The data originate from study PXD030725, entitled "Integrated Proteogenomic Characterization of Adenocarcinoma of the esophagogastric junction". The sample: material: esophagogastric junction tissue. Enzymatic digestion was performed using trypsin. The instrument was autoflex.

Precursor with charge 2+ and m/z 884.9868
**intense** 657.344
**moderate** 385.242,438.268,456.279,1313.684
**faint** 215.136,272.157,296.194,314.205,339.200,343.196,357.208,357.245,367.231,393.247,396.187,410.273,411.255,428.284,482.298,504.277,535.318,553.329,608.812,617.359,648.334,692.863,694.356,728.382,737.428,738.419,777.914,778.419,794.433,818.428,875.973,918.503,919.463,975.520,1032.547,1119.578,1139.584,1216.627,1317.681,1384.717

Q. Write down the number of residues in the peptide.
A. Peptide length = 18 residues.

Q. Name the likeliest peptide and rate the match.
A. LTVAAPPSGGPGFLSIER
Certainty: high, 99%

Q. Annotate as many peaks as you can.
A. 504.277 y4, 617.359 y5, 918.503 y8, 975.520 y9, 1032.547 y10, 1119.578 y11, 1216.627 y12, 608.812 y12²⁺, 1313.684 y13, 657.344 y13²⁺, 1384.717 y14, 692.863 y14²⁺, 728.382 y15²⁺, 777.914 y16²⁺, 215.136 b2, 314.205 b3, 385.242 b4, 456.279 b5, 553.329 b6, 737.428 b8, 794.433 b9, 648.334 y13-H2O²⁺, 296.194 b3-H2O, 367.231 b4-H2O, 438.268 b5-H2O, 535.318 b6-H2O, 357.245 a4, 428.284 a5, 875.973 precursor-H2O²⁺, 272.157 int TVA, 339.200 int VAAP, 343.196 int TVAA, 396.187 int PPSGG, 778.419 y16²⁺ M+1

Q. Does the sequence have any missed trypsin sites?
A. Count: 0.